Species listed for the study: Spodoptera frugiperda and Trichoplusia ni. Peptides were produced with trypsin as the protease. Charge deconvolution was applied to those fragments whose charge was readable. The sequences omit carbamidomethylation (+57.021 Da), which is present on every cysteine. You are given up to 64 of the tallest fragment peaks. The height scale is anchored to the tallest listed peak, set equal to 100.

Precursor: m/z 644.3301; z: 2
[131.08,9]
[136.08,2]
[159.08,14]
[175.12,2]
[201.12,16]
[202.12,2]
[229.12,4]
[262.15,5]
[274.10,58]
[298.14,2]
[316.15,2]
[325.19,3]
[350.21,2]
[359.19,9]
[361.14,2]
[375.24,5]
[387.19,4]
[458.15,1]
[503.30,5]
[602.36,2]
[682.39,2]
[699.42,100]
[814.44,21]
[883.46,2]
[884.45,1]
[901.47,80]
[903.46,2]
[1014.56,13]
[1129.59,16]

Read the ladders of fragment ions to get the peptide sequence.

With a charge of 2+, the precursor at m/z 644.3301 amounts to 1286.646 Da as a neutral molecule.

y ladder as read from the C-terminus, with water plus a proton (19.018) as the base:
y1 175.12: +156.10 = R
y2 262.15: +87.03 = S
y3 375.24: +113.09 = L/I
y4 503.30: +128.06 = Q
y5 602.36: +99.06 = V
y6 699.42: +97.06 = P
y7 814.44: +115.02 = D
y8 901.47: +87.03 = S
y9 1014.56: +113.09 = L/I
y10 1129.59: +115.03 = D
Remainder from the last y ion to MH+: 158.06 = possibly A + S, or G + T

b ions, from the N-terminus, starting at a proton (1.007):
b2 159.08: +158.07 = possibly A + S, or G + T
b3 274.10: +115.02 = D
b4 387.19: +113.09 = L/I

Reading, N- to C-terminus: (158.07 Da)DLSDPVQLSR (unresolved stretches are given as masses). L is written for L/I.

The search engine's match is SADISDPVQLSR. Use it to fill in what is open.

158.07: SA, 158.069 by calculation
Its calculated mass is 1286.647 Da, and the precursor gives 1286.646.

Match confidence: 99%
Marked peaks:
- 175.12: y1 +R
- 262.15: y2 +S
- 375.24: y3 +L
- 503.30: y4 +Q
- 602.36: y5 +V
- 699.42: y6 +P
- 350.21: y6 2+
- 814.44: y7 +D
- 901.47: y8 +S
- 1014.56: y9 +I
- 1129.59: y10 +D
- 159.08: b2 +SA
- 274.10: b3 +D
- 387.19: b4 +I
- 682.39: y6-NH3
- 883.46: y8-H2O
- 884.45: y8-NH3
- 131.08: a2
- 359.19: a4
- 201.12: internal IS
- 229.12: internal DI
- 298.14: internal DIS-H2O
- 316.15: internal DIS
- 325.19: internal PVQ